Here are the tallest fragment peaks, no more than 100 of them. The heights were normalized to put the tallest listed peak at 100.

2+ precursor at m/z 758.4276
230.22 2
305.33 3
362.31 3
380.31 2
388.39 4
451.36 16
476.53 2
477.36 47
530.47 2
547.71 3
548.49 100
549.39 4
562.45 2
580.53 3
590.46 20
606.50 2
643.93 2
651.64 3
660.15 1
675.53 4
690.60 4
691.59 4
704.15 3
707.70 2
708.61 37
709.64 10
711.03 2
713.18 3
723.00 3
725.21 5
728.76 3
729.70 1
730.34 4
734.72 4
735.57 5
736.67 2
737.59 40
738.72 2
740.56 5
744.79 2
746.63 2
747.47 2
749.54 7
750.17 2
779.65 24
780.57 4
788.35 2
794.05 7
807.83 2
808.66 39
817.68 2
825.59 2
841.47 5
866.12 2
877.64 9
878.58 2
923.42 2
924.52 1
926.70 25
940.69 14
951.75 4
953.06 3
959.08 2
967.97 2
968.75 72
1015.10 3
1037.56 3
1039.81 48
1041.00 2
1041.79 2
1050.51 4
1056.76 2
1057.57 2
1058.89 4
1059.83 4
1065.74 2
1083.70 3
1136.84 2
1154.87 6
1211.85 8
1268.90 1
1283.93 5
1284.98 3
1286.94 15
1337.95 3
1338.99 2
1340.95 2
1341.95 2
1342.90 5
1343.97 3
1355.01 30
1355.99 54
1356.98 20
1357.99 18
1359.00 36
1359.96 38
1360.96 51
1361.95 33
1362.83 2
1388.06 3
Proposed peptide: (tmtpro)-GDLFAC(cam)PK(tmtpro) (prob. 0.99)
PTMs: a TMTpro tag on the N-terminus, carbamidomethylation on C6 and a TMTpro tag on K8 | Molecular formula: C56[13C]14H112N12[15N]4O18S | Calculated monoisotopic mass: 1514.8412 Da | Error: -0.4 ppm | Matched intensity: 52% | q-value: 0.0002 | Protein: ADP-ribose glycohydrolase OARD1 (OARD1, Q9Y530) | Protein positions: 19-26 | Measured neutral mass: 1514.841 Da | Residues whose order the peaks leave open: none
Fragment matches: 451.36 = y1 +K(tmtpro); 548.49 = y2 +P; 708.61 = y3 +C(cam); 779.65 = y4 +A; 926.70 = y5 +F; 1039.81 = y6 +L; 1154.87 = y7 +D; 362.31 = b1 +(tmtpro)-G; 477.36 = b2 +D; 590.46 = b3 +L; 737.59 = b4 +F; 808.66 = b5 +A; 968.75 = b6 +C(cam); 1065.74 = b7 +P; 530.47 = y2-H2O; 690.60 = y3-H2O; 691.59 = y3-NH3; 1136.84 = y7-H2O; 562.45 = a3; 940.69 = a6; 549.39 = y2 isotope; 709.64 = y3 isotope; 738.72 = b4 isotope; 780.57 = y4 isotope; 1041.00 = y6 isotope

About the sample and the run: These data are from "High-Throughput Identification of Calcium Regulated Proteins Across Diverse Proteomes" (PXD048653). Sample species: Homo sapiens. Recorded for this sample: strain: HEK293T; material: cell lysate, soluble fraction after heating; treatment: thermal gradient 42-62 °C (PISA). Cleavage enzyme: trypsin. Setup: Orbitrap Eclipse, CID. Fragment masses are of low resolution, good to about 0.5 m/z.